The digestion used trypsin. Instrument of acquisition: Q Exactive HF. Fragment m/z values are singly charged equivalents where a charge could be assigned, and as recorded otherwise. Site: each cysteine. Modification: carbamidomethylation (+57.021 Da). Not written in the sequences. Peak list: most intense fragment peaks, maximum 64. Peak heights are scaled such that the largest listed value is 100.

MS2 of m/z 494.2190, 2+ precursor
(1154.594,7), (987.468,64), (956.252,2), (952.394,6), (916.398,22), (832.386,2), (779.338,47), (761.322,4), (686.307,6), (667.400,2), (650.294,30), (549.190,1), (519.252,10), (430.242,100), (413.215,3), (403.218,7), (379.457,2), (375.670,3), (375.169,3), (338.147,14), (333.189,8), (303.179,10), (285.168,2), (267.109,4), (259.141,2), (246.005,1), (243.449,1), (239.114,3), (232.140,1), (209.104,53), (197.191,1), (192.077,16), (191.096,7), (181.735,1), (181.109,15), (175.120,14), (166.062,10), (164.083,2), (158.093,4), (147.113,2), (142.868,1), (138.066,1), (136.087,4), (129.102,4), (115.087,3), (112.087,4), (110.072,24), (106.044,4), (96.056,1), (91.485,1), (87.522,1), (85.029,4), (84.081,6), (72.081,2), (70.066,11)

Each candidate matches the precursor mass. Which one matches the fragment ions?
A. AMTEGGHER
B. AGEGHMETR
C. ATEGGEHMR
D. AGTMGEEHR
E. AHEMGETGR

E, i.e. AHEMGETGR. A count of matched b and y ions gives 2 for A, 2 for B, 3 for C, 2 for D and 9 for E.

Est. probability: 0.99
Assignments: H immonium at 110.072; R-17 immonium at 112.087; y1-17 at 158.093; y1 at 175.120; a2 at 181.109; b2-18 at 191.096; b2 at 209.104; y2 at 232.140; HE-28 internal at 239.114; HE internal at 267.109; y3 at 333.189; b3 at 338.147; y5 at 519.252; y6 at 650.294; y7-18 at 761.322; y7 at 779.338; y8 at 916.398